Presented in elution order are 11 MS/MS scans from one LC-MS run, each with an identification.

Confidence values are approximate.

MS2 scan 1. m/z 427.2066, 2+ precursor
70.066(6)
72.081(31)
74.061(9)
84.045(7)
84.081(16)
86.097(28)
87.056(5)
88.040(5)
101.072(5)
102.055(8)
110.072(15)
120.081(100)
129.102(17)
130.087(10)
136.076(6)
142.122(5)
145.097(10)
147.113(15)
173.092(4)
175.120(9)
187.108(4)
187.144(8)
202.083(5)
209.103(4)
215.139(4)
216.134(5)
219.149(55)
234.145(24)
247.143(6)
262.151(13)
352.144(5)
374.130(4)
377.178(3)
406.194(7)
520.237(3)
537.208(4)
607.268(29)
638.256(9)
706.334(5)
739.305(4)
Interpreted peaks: 147.113 y1, 234.145 y2, 406.194 y4, 520.237 y5, 607.268 y6, 706.334 y7, 247.143 b2, 129.102 y1-H2O, 130.087 y1-NH3, 216.134 y2-H2O, 219.149 a2, 187.108 internal VS, 202.083 internal SN, 374.130 internal SNGD, 72.081 immonium V, 84.081 immonium K-NH3, 87.056 immonium N, 88.040 immonium D, 120.081 immonium F
Peptide: FVSNGDSK
Conf.: confident
PTMs: none
Protein: Non-muscle myosin heavy chain II (nmy-2, Q22869)
Residues: 321-328

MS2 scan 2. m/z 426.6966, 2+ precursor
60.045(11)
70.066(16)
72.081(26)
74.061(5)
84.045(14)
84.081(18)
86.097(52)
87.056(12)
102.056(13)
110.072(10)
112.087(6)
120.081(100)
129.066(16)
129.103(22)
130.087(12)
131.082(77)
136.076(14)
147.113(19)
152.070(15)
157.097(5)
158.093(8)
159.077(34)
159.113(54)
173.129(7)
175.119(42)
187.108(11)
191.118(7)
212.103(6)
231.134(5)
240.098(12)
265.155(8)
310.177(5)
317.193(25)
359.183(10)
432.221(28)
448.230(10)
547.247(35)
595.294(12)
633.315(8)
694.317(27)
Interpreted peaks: 175.119 y1, 317.193 y3, 432.221 y4, 547.247 y5, 694.317 y6, 159.077 b2, 158.093 y1-NH3, 60.045 a1, 131.082 a2, 112.087 immonium R-NH3, 120.081 immonium F
Peptide: SAFDDAAR
Conf.: confident
PTMs: none
Protein: 3-dehydrosphinganine reductase (CELE_Y37E11AM.3, U4PBL3)
Residues: 111-118

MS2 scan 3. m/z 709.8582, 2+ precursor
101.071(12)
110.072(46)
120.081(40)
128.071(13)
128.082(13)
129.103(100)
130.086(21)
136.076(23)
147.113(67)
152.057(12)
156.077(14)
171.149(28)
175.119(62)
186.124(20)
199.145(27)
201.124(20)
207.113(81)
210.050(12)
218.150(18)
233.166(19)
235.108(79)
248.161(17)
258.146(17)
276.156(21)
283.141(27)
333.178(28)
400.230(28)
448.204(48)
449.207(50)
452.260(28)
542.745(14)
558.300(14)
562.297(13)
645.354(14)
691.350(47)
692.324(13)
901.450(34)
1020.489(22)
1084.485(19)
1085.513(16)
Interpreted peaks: 175.119 y1, 400.230 y4, 558.300 y6, 901.450 y10, 199.145 b2, 171.149 a2, 101.071 immonium Q
Peptide: VVATM(+15.99)GSAQSAPGAR
Conf.: probable
PTMs: oxidation on M5
Protein: BZIP domain-containing protein (nosr-1, Q8I4E8)
Residues: 216-230

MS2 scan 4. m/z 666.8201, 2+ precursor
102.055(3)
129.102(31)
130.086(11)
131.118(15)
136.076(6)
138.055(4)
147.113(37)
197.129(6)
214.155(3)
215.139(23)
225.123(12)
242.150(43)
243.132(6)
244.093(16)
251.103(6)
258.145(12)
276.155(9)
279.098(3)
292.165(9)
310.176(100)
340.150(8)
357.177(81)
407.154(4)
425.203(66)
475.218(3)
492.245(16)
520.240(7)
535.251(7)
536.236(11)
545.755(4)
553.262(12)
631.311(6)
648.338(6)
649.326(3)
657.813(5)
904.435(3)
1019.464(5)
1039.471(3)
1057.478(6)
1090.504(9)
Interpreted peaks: 147.113 y1, 276.155 y2, 904.435 y7, 1019.464 y8, 1090.504 y9, 545.755 y9(2+), 243.132 b2, 1057.478 b9, 129.102 y1-H2O, 130.086 y1-NH3, 258.145 y2-H2O, 225.123 b2-H2O, 1039.471 b9-H2O, 520.240 b9-H2O(2+), 102.055 a1, 215.139 a2, 657.813 p-H2O(2+)
Peptide: ELADVEREDEK
Conf.: confident
PTMs: none
Protein: Structural maintenance of chromosomes protein 3 (smc-3, B2FDA8)
Residues: 420-430

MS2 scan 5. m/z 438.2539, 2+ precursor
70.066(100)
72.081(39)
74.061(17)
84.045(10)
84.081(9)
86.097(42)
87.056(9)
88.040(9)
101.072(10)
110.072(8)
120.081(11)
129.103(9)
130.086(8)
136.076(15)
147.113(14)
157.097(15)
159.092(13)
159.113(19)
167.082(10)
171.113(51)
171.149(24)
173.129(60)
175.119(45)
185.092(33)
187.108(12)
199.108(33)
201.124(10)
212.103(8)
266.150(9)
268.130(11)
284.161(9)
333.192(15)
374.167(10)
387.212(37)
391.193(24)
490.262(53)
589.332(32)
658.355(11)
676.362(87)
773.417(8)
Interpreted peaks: 147.113 y1, 333.192 y2, 201.124 b2, 129.103 y1-H2O, 130.086 y1-NH3, 658.355 y5-NH3, 173.129 a2, 74.061 immonium T, 84.045 immonium Q-NH3, 84.081 immonium K-NH3, 86.097 immonium L/I, 101.072 immonium Q, 159.092 immonium W
Peptide: SLQTIWK
Conf.: probable
PTMs: none
Protein: FH2 domain-containing protein (CELE_Y55F3AM.13, Q9N362)
Residues: 253-259

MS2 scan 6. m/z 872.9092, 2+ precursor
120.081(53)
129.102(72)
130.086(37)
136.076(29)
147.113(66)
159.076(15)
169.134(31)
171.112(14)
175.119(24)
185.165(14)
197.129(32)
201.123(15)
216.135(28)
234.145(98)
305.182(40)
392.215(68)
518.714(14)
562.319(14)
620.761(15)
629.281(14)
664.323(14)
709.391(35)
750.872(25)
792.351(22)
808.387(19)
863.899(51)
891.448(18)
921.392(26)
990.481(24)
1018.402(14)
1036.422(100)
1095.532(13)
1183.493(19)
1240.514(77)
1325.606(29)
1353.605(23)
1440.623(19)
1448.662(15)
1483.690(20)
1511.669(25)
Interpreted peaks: 147.113 y1, 234.145 y2, 305.182 y3, 392.215 y4, 562.319 y6, 709.391 y7, 750.872 y13(2+), 808.387 y14(2+), 792.351 b6, 921.392 b7, 1036.422 b8, 518.714 b8(2+), 1183.493 b9, 1240.514 b10, 620.761 b10(2+), 1353.605 b11, 1440.623 b12, 1511.669 b13, 129.102 y1-H2O, 130.086 y1-NH3, 216.135 y2-H2O, 1018.402 b8-H2O, 1325.606 a11, 863.899 p-H2O(2+), 159.076 internal SA, 171.112 internal GL, 201.123 internal LS, 120.081 immonium F, 136.076 immonium Y
Peptide: EDREYVEDFGLSASK
Conf.: confident
PTMs: none
Protein: legumain (lgmn-1, G5EBF4)
Residues: 303-317

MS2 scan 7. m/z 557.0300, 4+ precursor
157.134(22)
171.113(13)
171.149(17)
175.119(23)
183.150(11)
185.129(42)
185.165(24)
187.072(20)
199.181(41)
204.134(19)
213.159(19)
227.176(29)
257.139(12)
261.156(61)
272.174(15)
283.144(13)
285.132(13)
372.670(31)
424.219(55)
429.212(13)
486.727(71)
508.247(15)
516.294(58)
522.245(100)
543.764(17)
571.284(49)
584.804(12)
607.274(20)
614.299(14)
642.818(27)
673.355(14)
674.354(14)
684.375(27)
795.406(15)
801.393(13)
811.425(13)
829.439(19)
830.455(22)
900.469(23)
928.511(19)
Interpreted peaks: 204.134 y2, 261.156 y3, 424.219 y4, 571.284 y5, 684.375 y6, 285.132 b2, 607.274 b5, 372.670 b6(2+), 429.212 b7(2+), 486.727 b8(2+), 522.245 b9(2+), 614.299 b11(2+), 642.818 b12(2+), 795.406 y7-NH3, 257.139 a2, 157.134 internal AL-CO, 171.113 internal LG, 185.129 internal AL, 187.072 internal DA
Peptide: HFNAHHLDAALGEQLFYGGK
Conf.: confident
PTMs: none
Protein: Probable elongation factor 1-beta/1-delta 2 (eef-1B.2, Q9U2H9)
Residues: 12-31

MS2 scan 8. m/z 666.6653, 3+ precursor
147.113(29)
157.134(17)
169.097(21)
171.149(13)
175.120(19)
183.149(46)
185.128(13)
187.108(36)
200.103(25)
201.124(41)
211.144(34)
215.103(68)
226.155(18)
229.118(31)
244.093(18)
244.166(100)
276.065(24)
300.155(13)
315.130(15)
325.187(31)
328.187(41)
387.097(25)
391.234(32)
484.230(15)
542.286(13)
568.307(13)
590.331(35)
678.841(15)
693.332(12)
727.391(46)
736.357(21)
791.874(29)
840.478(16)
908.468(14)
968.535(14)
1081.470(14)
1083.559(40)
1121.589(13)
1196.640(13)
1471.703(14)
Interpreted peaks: 147.113 y1, 244.166 y2, 391.234 y3, 590.331 y5, 727.391 y6, 840.478 y7, 968.535 y8, 1083.559 y9, 542.286 y9(2+), 1196.640 y10, 678.841 y11(2+), 1471.703 y12, 736.357 y12(2+), 215.103 b2, 328.187 b3, 226.155 y2-H2O, 791.874 y13-NH3(2+), 187.108 a2, 157.134 internal LA-CO, 185.128 internal LA, 200.103 internal AQ, 201.124 internal DL-CO, 229.118 internal DL, 244.093 internal QD, 276.065 internal DC(+57.02), 300.155 internal DLA, 315.130 internal AQD, 484.230 internal HAQF
Peptide: VDLAQDC(+57.02)IDQLHAQFPK
Conf.: confident
PTMs: carbamidomethylation on C7
Protein: ER membrane protein complex subunit 2 (emc-2, O76630)
Residues: 68-84

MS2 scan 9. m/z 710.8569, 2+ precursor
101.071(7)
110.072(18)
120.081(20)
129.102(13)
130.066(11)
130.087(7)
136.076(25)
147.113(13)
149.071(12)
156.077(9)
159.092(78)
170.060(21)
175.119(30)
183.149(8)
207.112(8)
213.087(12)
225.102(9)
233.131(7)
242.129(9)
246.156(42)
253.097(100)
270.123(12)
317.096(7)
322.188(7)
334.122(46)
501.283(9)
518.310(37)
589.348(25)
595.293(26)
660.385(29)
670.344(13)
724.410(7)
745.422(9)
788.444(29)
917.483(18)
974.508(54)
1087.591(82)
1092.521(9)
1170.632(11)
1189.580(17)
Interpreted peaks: 175.119 y1, 322.188 y2, 518.310 y4, 589.348 y5, 660.385 y6, 788.444 y7, 917.483 y8, 974.508 y9, 1087.591 y10, 334.122 b2, 501.283 y4-NH3, 1170.632 y11-CH4SO, 270.123 b2-CH4SO, 101.071 immonium Q, 120.081 immonium F, 159.092 immonium W
Peptide: WM(+15.99)LGEQAAPVFR
Conf.: confident
PTMs: oxidation on M2
Protein: Coronin-7 (pod-1, K8ESK9)
Residues: 973-984

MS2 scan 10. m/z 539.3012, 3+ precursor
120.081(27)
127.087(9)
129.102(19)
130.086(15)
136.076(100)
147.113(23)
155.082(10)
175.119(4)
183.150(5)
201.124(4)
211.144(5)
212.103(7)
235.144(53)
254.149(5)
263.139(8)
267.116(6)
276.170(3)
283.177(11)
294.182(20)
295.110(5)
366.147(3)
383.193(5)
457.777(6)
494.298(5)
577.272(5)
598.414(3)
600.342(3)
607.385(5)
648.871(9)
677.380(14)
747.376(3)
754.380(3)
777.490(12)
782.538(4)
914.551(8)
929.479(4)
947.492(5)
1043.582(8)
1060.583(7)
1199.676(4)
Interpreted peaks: 147.113 y1, 294.182 y2, 494.298 y4, 607.385 y5, 777.490 y7, 914.551 y8, 457.777 y8(2+), 1043.582 y9, 1199.676 y11, 600.342 y11(2+), 648.871 y12(2+), 677.380 y13(2+), 263.139 b2, 129.102 y1-H2O, 130.086 y1-NH3, 276.170 y2-H2O, 235.144 a2, 127.087 internal GP-CO, 155.082 internal GP, 201.124 internal LS, 212.103 internal GPG, 254.149 internal PGV, 383.193 internal PGVE, 577.272 internal PGVEHG, 120.081 immonium F, 136.076 immonium Y
Peptide: VYGPGVEHGILSLFK
Conf.: confident
PTMs: none
Protein: Calponin-homology (CH) domain-containing protein (fln-2, D0VWL6)
Residues: 3450-3464

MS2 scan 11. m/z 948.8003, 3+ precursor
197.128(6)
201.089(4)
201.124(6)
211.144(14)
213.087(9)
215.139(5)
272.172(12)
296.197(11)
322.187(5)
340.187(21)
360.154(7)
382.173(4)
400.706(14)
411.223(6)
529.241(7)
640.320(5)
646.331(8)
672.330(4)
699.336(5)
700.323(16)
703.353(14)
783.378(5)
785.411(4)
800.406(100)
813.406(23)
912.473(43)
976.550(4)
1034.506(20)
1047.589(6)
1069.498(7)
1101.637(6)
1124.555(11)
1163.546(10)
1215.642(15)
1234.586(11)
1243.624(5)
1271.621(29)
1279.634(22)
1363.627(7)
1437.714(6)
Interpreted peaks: 272.172 y2, 646.331 y5, 703.353 y6, 800.406 y7, 400.706 y7(2+), 1034.506 y9, 1163.546 y10, 1234.586 y11, 1363.627 y12, 700.323 b6, 813.406 b7, 912.473 b8, 1124.555 b10, 1271.621 b11, 783.378 y7-NH3, 672.330 a6, 785.411 a7, 1243.624 a11, 197.128 internal VP, 201.089 internal EA, 211.144 internal PL, 213.087 internal PD, 322.187 internal AHI, 340.187 internal PLE, 360.154 internal PDF, 411.223 internal PLEA, 529.241 internal PGPNY, 699.336 internal PDFPLE
Peptide: AYWAAHIVPDFPLEAESFPGPNYPR
Conf.: confident
PTMs: none
Protein: Glutathione S-transferase omega (C02D5.4, D7SFI3)
Residues: 188-212

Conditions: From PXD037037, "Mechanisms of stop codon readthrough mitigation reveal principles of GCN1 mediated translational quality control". Species in the dataset: Caenorhabditis elegans and Homo sapiens. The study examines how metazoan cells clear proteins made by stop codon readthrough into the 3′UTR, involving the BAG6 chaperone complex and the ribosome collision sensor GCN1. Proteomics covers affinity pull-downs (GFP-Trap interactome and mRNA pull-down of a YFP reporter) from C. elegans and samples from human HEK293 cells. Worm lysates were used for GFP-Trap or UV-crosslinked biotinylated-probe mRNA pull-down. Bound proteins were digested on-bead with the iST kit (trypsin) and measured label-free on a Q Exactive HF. enzyme=trypsin. Instrument and fragmentation method: Q Exactive HF, HCD.